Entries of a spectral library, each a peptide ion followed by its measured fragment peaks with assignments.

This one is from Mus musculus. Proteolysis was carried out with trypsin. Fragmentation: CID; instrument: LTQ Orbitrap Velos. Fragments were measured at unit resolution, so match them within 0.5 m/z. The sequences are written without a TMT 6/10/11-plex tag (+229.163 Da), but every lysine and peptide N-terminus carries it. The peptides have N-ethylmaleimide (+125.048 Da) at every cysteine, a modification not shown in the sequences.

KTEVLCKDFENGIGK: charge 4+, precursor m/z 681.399
```text
376.2 | 74 <y1>
409.3 | 227 <b3++>
433.4 | 273 <y2>
458.7 | 176
546.4 | 87 <y3>
562.5 | 82
576.6 | 83
577.5 | 999 <b8+++>
582.4 | 144
591.6 | 86
603.4 | 164 <y4>
604.5 | 90
626.4 | 136
642.1 | 81
648.9 | 166
653.8 | 921
654.8 | 223
659.6 | 182
660.4 | 96
663.4 | 96
664.4 | 118
666.0 | 93
668.8 | 72
669.5 | 204
670.3 | 148
672.3 | 101
673.0 | 112
707.6 | 268
716.6 | 95
717.5 | 204 <y5>
726.4 | 387 <b12+++>
727.2 | 89
728.7 | 106
733.2 | 383 <y9++>
754.8 | 252
764.3 | 244
772.4 | 87
773.5 | 73
776.4 | 125
779.5 | 132
786.4 | 77
788.2 | 82
789.3 | 105
800.9 | 77
812.4 | 72
826.2 | 89
831.9 | 188
838.7 | 151
847.5 | 151 <y10++>
849.4 | 73
850.1 | 238
851.0 | 230
855.9 | 694
856.8 | 986 <b8-H2O++>
857.9 | 86
865.6 | 124 <b8++>
904.6 | 72
942.4 | 109
943.7 | 92
944.9 | 79
953.8 | 169 <y12++>
993.5 | 196 <y7>
994.4 | 77 <y7 13C>
1089.1 | 111 <b12++>
```
How sure: high

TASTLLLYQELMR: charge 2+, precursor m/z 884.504
```text
331.3 | 176 <b1>
402.3 | 204 <b2>
419.3 | 180 <y3>
489.3 | 178 <b3>
572.4 | 182 <b4-H2O>
590.4 | 450 <b4>
675.4 | 268 <a5>
676.3 | 237 <y5>
685.5 | 148 <b5-H2O>
703.4 | 776 <b5>
709.1 | 436
804.3 | 180
816.5 | 973 <b6>
817.4 | 188 <b6 13C>
831.1 | 159
832.6 | 157
839.4 | 800 <y6>
840.5 | 213 <y6 13C>
850.8 | 162
852.4 | 304
853.6 | 186
854.6 | 165
859.5 | 317
860.7 | 194
862.6 | 768
863.5 | 246
866.6 | 222
869.4 | 559
870.3 | 149
875.5 | 928 <precursor-H2O++>
913.5 | 165
915.8 | 158
929.5 | 999 <b7>
930.5 | 303 <b7 13C>
933.8 | 157
952.5 | 549 <y7>
953.6 | 191 <y7 13C>
954.6 | 201
963.5 | 219
964.4 | 158
969.3 | 207
973.1 | 147
1035.5 | 167
1040.0 | 509
1046.2 | 197
1051.1 | 162
1057.6 | 183
1065.5 | 845 <y8>
1092.6 | 361 <b8>
1108.0 | 158
1178.6 | 318 <y9>
1220.6 | 165 <b9>
1279.7 | 385 <y10>
1349.6 | 345
1366.7 | 670 <y11>
1367.6 | 155 <y11 13C>
1437.7 | 522 <y12>
1462.7 | 257 <b11>
1538.7 | 292
1593.8 | 154 <b12>
1610.8 | 255
1611.7 | 251
1612.8 | 481
1613.7 | 457
```
How sure: high

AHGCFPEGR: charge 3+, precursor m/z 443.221
```text
157.1 | 10
205.7 | 23
219.7 | 27 <b2++>
229.9 | 59 <y4++>
232.2 | 45 <y2>
237.4 | 12
239.2 | 16
248.2 | 16
282.7 | 19
286.2 | 14
301.3 | 14
303.2 | 16
307.1 | 22
342.3 | 20
348.2 | 102
356.2 | 25
356.9 | 14
361.2 | 19
362.2 | 141 <b4++>
370.3 | 12
376.3 | 18
406.5 | 28
410.3 | 18
412.3 | 29
413.4 | 60
421.8 | 999
425.2 | 19
426.3 | 13
434.7 | 359
435.6 | 64
438.3 | 12
458.2 | 171 <y4>
459.2 | 18 <y4 13C>
473.3 | 127
474.3 | 125
475.2 | 10
495.3 | 15
508.5 | 104
548.8 | 46 <b7++>
564.3 | 11
605.3 | 57 <y5>
612.4 | 23
613.4 | 25
711.4 | 14
712.4 | 11
723.3 | 31 <b4>
727.5 | 20
728.4 | 34
729.4 | 17
730.5 | 33
731.5 | 35
870.4 | 24 <b5>
890.3 | 13
```
How sure: high

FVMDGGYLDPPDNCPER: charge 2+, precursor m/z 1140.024
```text
377.3 | 14 <b1>
476.3 | 16 <b2>
722.4 | 134 <b4>
723.4 | 87
743.3 | 77 <y5>
744.3 | 38 <y5 13C>
836.4 | 17 <b6>
837.5 | 17
858.3 | 26 <y6>
878.2 | 14
998.5 | 51
999.5 | 31
1000.5 | 30
1034.3 | 24 <y8-H2O>
1035.3 | 28 <y8-NH3>
1036.4 | 14 <y8-NH3 13C>
1037.3 | 10
1052.3 | 934 <y8>
1053.4 | 817
1054.4 | 161
1055.4 | 33
1097.5 | 37
1098.6 | 11
1112.5 | 25 <b8>
1113.6 | 25
1117.9 | 29
1119.2 | 23
1123.5 | 24
1227.5 | 759 <b9>
1228.5 | 999
1229.5 | 142
1230.6 | 59
1426.5 | 11
1526.1 | 14
1536.7 | 25 <b12>
1537.7 | 27 <b12 13C>
1557.6 | 41 <y13>
1558.6 | 94
1596.7 | 11
```
How sure: high